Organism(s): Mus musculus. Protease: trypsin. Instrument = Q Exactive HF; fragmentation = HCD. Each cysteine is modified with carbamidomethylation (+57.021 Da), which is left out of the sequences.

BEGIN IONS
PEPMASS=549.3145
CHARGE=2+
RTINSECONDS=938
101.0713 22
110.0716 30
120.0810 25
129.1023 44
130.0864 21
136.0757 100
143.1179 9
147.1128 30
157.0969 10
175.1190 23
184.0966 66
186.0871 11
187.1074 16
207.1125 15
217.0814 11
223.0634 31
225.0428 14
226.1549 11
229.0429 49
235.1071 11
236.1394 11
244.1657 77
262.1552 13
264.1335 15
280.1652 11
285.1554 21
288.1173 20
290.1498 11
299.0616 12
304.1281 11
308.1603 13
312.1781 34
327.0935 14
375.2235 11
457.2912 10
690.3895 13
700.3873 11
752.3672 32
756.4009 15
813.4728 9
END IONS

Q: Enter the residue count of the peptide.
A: Number of residues: 9.

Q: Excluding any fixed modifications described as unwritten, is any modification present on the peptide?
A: Yes, it is modified: succinylation on K6.

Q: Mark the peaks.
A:
- 244.17: y2+
- 129.10: a2+
- 147.11: y1+
- 101.07: Imm-Q
- 285.16: b3+
- 130.09: y1-NH3+
- 700.39: y5+
- 226.15: y2-H2O+
- 157.10: b2+
- 813.47: y6+

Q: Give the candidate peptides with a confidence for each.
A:
#1 VGQLLK[Succinyl]DPK	0.99

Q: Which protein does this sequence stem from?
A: ATP synthase peripheral stalk subunit OSCP, mitochondrial (Atp5po, Q9DB20), residues 65 to 73.

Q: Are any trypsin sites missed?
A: Zero.

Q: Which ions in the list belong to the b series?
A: b2 and b3.